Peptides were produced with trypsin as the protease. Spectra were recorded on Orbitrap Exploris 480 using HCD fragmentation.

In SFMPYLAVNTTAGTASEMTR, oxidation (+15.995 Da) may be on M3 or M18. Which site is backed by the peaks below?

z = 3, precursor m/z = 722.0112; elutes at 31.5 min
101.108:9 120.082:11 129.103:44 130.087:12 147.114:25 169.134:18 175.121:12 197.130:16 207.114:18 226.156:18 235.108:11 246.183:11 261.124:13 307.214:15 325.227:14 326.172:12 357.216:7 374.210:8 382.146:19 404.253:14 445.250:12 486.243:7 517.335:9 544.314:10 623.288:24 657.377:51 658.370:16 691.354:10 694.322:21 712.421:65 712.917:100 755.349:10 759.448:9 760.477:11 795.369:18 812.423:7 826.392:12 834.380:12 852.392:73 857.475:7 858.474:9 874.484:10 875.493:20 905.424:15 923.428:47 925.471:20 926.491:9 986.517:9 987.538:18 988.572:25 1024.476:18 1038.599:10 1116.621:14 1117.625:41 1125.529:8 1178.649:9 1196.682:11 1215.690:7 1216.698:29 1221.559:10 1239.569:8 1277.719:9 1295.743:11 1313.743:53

y5 at 623.288, y8 at 852.392 and y9 at 923.428 can be matched with the modification on M3, but not with it on M18. The modification is assigned to M3: SFM[Oxidation]PYLAVNTTAGTASEMTR.

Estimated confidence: confident, 99%
Labelled peaks: {"y8": 852.39, "y9": 923.43, "y5": 623.29, "y6": 694.32, "b3": 382.15, "y7": 795.37, "a2": 207.11, "y10": 1024.48, "y9-H2O": 905.42, "internal PYLA": 445.25, "b7": 826.39, "y1": 175.12, "y8-H2O": 834.38, "b2": 235.11, "Imm-F": 120.08, "b6": 755.35, "y12-H2O": 1221.56, "internal PYLAV": 544.31, "y11": 1125.53, "y12": 1239.57, "internal PYL": 374.21}
Probable second peptide in the scan: KPVEIDELLGTVK (2+, m/z 720.92): y1 147.11, b2 226.16, y2 246.18, b3 325.23, y4 404.25, y5 517.34, y10 1116.62, y11 1215.69